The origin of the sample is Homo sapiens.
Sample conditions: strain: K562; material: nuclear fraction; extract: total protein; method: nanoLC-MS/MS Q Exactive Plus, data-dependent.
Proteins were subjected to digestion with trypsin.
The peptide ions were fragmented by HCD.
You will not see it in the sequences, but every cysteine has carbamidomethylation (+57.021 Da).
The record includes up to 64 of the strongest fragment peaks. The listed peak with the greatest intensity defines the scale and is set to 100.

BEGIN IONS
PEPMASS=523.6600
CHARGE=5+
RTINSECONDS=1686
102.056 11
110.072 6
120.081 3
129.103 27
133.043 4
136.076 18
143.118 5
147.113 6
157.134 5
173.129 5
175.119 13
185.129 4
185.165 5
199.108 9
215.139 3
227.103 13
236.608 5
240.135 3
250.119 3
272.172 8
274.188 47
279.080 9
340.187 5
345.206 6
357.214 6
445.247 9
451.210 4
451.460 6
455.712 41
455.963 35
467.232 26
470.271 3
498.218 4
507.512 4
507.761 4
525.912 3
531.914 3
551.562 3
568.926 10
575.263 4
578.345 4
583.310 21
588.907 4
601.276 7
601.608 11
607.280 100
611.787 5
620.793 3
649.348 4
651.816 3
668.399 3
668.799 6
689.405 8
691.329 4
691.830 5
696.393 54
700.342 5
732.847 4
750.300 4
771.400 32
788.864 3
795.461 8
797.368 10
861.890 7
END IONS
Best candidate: KLDPEIVPEEKDCGDAEGNSKKR, probability 99%
Modifications: only the fixed ones
Molecular formula: C108H180N32O41S
Calculated monoisotopic mass: 2613.2704 Da
Mass error: -2.6 ppm
Bond coverage: 11 of 22
Source protein: mRNA cap guanine-N(7) methyltransferase (RNMT, O43148)
Organism: Homo sapiens
Stretches of unproven order: K1-D3, P4-E5, D12-D15, A16-E17, G18-K22
Fragment assignments: 607.280 -> y16+++; 696.393 -> b6; 583.310 -> b5; 175.119 -> y1; 102.056 -> imm E; 797.368 -> y14++; 445.247 -> y8++; 795.461 -> b7; 689.405 -> y6; 861.890 -> y15++; 345.206 -> y6++; 357.214 -> b3; 668.799 -> y12++; 340.187 -> b3-NH3; 732.847 -> y13++; 133.043 -> imm C(cam); 531.914 -> y14+++; 668.399 -> a6